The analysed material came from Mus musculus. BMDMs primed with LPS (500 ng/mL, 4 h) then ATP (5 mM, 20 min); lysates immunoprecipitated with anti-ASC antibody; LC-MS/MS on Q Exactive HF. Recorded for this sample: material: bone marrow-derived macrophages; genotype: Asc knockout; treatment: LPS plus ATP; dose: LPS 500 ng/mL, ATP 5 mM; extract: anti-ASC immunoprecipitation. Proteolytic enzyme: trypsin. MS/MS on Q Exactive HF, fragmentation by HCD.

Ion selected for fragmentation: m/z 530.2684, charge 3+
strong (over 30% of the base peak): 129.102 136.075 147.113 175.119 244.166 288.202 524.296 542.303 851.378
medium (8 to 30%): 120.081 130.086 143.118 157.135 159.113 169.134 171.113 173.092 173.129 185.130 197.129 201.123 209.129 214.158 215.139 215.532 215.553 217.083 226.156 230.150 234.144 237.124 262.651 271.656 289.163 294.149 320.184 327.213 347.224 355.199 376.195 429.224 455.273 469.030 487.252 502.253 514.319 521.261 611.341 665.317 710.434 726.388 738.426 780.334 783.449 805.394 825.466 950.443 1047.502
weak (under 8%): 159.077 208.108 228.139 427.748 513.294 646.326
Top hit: RGLQSPVADYEEPK
Probability: 99%
Chemical formula: C69H109N19O24
Error: -3.7 ppm
Explained intensity: 61%
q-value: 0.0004
Source protein: Low affinity immunoglobulin gamma Fc region receptor III-A (Fcgr4, A0A0B4J1G0)
Location: 226-239
Order not shown by the fragments: R1-L3
Marked peaks:
y1-H2O: 129.102
b5: 542.303
y2: 244.166
y7: 851.378
b5-H2O: 524.296
immonium Y: 136.075
y1: 147.113
b4: 455.273
y6: 780.334
y5: 665.317
b7: 738.426
b5-H2O 2+: 262.651
PV-CO internal: 169.134
y3-H2O: 355.199
GL-CO internal: 143.118
y1-NH3: 130.086
y8: 950.443
a7: 710.434
PV internal: 197.129
b5 2+: 271.656
y4: 502.253
b3: 327.213
y2-H2O: 226.156
GL internal: 171.113
y9: 1047.502
b6 2+: 320.184
b4 2+: 228.139